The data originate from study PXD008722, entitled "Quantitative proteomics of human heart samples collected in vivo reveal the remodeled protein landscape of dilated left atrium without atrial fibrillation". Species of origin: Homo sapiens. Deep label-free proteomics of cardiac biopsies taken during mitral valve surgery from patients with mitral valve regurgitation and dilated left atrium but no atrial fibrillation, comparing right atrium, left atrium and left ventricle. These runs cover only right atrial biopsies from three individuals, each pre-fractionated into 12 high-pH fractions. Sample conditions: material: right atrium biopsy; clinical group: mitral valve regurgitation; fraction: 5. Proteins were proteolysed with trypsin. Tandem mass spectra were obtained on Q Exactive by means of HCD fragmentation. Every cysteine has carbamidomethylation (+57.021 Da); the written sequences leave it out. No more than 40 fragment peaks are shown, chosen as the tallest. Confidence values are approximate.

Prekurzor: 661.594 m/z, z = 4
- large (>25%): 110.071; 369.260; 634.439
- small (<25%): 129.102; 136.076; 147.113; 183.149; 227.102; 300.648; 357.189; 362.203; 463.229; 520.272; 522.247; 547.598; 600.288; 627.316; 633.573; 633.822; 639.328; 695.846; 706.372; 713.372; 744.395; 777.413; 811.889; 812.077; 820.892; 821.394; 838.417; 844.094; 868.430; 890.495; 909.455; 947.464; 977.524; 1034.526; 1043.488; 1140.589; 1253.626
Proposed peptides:
* IPEVHHISQDPLHYSIASVSASQK: near certain, 99%
Modified residues: none | Elemental formula: C117H183N33O37 | Theoretical neutral mass: 2642.3453 Da | Share of listed intensity explained: 58% | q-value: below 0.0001 | From protein: D-glutamate cyclase, mitochondrial (DGLUCY, Q7Z3D6) | Measured neutral mass: 2642.347 Da | Stretches of unproven order: P2-H5, S8-D10, S18-V19, S20-A21, S22-Q23
Labelled peaks:
110.071,imm(H)
520.272,y5
844.094,y23(3+)
977.524,y10
777.413,y8
1140.589,y11
706.372,y7
744.395,y14(2+)
129.102,y1-H2O
909.455,y17(2+)
136.076,imm(Y)
639.328,y12(2+)
713.372,b6
600.288,internal-PEVHH
1253.626,b11
362.203,y3
463.229,internal-PEVH
890.495,y9
147.113,y1
227.102,internal-PE
357.189,b6(2+)
868.430,b15-H2O(2+)
183.149,a2
1034.526,y19(2+)
627.316,b11(2+)